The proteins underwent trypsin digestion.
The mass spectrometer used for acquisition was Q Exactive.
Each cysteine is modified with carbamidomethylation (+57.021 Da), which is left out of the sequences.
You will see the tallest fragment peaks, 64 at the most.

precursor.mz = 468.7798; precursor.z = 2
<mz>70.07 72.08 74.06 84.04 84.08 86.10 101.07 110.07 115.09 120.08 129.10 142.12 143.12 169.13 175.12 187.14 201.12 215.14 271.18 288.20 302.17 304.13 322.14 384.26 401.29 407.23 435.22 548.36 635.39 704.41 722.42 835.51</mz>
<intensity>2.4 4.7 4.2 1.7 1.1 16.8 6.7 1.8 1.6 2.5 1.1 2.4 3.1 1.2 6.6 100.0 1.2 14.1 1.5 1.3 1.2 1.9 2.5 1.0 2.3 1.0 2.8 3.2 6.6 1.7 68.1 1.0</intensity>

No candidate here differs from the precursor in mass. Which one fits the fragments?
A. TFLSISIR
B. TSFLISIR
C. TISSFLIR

C.

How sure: almost certain, 99%
Fragment ions:
74.06	a1
86.10	imm L/I
120.08	imm F
175.12	y1
187.14	a2
201.12	int. IS
215.14	b2
271.18	y2-NH3
288.20	y2
302.17	b3
304.13	int. SSF-H2O
322.14	int. SSF
384.26	y3-NH3
401.29	y3
435.22	int. ISSF
548.36	y4
635.39	y5
704.41	y6-H2O
722.42	y6
835.51	y7